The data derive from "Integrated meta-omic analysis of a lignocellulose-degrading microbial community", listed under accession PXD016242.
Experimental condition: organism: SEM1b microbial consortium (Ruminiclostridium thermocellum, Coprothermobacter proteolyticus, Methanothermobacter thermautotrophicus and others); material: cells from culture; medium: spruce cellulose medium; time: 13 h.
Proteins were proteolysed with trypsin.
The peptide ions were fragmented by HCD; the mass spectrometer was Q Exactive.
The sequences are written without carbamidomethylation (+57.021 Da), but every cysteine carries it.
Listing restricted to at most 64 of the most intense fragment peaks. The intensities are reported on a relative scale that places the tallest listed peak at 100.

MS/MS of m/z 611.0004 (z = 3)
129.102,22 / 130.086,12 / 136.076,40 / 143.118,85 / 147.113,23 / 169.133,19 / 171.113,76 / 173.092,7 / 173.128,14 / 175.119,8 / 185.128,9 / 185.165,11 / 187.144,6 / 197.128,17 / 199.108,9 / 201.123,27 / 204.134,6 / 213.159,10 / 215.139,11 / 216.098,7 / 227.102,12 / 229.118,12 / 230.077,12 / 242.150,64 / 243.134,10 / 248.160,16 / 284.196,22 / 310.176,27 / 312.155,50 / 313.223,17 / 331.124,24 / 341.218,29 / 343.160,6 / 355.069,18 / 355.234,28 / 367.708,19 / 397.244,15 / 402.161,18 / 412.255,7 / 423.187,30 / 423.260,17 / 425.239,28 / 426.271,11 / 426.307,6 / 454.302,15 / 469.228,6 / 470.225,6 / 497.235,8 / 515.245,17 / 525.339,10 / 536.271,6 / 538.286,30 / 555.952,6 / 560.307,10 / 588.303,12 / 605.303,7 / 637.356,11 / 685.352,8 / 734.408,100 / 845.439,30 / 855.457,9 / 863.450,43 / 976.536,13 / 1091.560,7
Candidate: AVAVLATNDIEPVDLYK
Conf.: high, 99%
Other possibilities: -
PTMs: none
Elemental formula: C83H135N19O27
Calculated mass: 1829.9775 Da
Precursor error: +1.0 ppm
Share of listed intensity explained: 84%
Bond coverage: 14 of 16
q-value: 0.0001
Protein: Iron-containing alcohol dehydrogenase (Cthe_2579, A3DIK0)
Residues: 105-121
Measured neutral mass: 1829.979 Da
Order not shown by the fragments: A1-V2, T7-N8
Explained peaks: 147.11 (y1), 310.18 (y2), 423.26 (y3), 538.29 (y4), 637.36 (y5), 734.41 (y6), 367.71 (y6++), 863.45 (y7), 976.54 (y8), 1091.56 (y9), 171.11 (b2), 242.15 (b3), 341.22 (b4), 454.30 (b5), 525.34 (b6), 855.46 (b9), 129.10 (y1-H2O), 130.09 (y1-NH3), 845.44 (y7-H2O), 143.12 (a2), 313.22 (a4), 426.31 (a5), 169.13 (int PV-CO), 173.09 (int AT), 185.13 (int LA), 185.17 (int VL-CO), 197.13 (int PV), 199.11 (int EP-CO), 201.12 (int DI-CO), 213.16 (int VL), 215.14 (int IE-CO), 216.10 (int TN), 227.10 (int EP), 229.12 (int DI), 230.08 (int ND), 243.13 (int IE), 284.20 (int AVL), 312.16 (int PVD), 331.12 (int TND), 343.16 (int NDI), 355.23 (int AVLA), 402.16 (int ATND), 425.24 (int PVDL), 588.30 (int PVDLY), 136.08 (imm(Y))